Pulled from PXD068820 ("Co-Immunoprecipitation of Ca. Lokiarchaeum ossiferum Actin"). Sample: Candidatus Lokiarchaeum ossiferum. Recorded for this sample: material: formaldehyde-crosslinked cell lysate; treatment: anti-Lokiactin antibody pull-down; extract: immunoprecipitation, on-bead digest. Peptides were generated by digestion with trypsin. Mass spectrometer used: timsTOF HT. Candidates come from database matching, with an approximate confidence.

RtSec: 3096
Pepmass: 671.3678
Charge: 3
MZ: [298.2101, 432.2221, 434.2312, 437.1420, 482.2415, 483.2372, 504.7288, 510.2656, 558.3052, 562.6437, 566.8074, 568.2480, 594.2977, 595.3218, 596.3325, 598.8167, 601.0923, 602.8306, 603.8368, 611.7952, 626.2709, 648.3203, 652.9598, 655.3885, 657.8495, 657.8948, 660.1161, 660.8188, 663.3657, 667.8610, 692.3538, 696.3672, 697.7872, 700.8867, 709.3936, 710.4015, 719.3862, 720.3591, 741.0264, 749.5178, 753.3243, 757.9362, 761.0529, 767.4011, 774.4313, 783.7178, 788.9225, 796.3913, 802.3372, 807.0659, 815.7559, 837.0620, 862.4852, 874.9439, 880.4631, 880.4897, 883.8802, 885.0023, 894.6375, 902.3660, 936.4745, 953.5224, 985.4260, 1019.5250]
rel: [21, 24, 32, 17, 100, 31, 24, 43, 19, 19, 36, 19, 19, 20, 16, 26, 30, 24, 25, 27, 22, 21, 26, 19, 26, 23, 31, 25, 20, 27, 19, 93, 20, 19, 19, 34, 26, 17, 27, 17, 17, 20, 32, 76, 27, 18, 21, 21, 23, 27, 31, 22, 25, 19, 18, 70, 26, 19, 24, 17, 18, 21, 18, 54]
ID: LLQHLNNDAILATIYSGR (prob. 90%)
Modifications: none
Formula: C89H146N26O27
Calculated monoisotopic mass: 2011.0851 Da
Share of listed intensity explained: 34%
Bond coverage: 6 of 17
From protein: N-acetyltransferase domain-containing protein (NEF87_001275, A0ABY6HNL2)
Taxon: Candidatus Lokiarchaeum
Neutral mass: 2011.082 Da
Order not fixed by the main ion series: L1-A9, Y15-R18
Assigned peaks:
298.2101	int. AIL
482.2415	y4
510.2656	b9^2
558.3052	b10-17^2
566.8074	b10^2
595.3218	y5
696.3672	y6
700.8867	b13-17^2
709.3936	b13^2
767.4011	y7
862.4852	y8-18
880.4897	y8
1019.5250	b9